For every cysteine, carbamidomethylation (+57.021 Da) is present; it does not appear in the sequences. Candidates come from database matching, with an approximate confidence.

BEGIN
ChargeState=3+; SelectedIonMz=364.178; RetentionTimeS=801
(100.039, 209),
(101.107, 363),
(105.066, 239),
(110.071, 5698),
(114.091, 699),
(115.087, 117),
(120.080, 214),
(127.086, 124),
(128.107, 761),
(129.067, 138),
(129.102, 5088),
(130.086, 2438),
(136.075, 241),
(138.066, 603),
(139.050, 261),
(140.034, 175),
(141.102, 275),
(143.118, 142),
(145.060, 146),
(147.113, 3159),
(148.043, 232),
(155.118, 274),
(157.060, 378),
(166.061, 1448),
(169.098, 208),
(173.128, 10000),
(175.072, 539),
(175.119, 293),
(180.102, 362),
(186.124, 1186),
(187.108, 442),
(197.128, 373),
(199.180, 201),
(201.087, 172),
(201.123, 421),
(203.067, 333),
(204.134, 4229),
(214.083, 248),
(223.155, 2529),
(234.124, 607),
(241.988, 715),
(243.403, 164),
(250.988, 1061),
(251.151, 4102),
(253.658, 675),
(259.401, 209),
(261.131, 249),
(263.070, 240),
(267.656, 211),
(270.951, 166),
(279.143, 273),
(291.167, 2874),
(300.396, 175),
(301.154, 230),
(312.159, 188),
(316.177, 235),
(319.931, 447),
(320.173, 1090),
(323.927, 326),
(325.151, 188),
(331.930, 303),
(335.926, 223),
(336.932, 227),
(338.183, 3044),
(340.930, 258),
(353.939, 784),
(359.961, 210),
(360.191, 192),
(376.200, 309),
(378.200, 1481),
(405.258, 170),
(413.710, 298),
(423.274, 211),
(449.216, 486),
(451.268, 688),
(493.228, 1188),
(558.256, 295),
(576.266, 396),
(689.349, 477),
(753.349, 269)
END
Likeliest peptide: SIHLM(+15.99)DSSGK, firm, 99%
Formula: C44H75N13O17S
Theoretical neutral mass: 1089.5125 Da
Intensity explained: 75%
Bond coverage: 8 of 9
Measured neutral mass: 1089.512 Da
Peak assignments: 101.107 [imm. K], 110.071 [imm. H], 129.102 [y1-H2O], 130.086 [y1-NH3], 145.060 [int SG], 147.113 [y1], 157.060 [int SS-H2O], 173.128 [a2], 175.072 [int SS], 186.124 [y2-H2O], 187.108 [y2-NH3], 201.123 [b2], 203.067 [int DS], 204.134 [y2], 223.155 [int IH-CO], 251.151 [int IH], 263.070 [int M(+15.99)D], 291.167 [y3], 320.173 [b3-H2O], 338.183 [b3], 360.191 [y4-H2O], 378.200 [y4], 423.274 [a4], 451.268 [b4], 493.228 [y5], 576.266 [y6-CH4SO], 689.349 [y7-CH4SO], 753.349 [y7]

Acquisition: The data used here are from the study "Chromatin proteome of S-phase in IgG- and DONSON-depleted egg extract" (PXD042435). The specimen is from Xenopus laevis. Recorded for this sample: material: egg extract replicating chromatin; fraction: band 08. Proteins were proteolysed with trypsin. Tandem mass spectra were obtained on Orbitrap Fusion Lumos.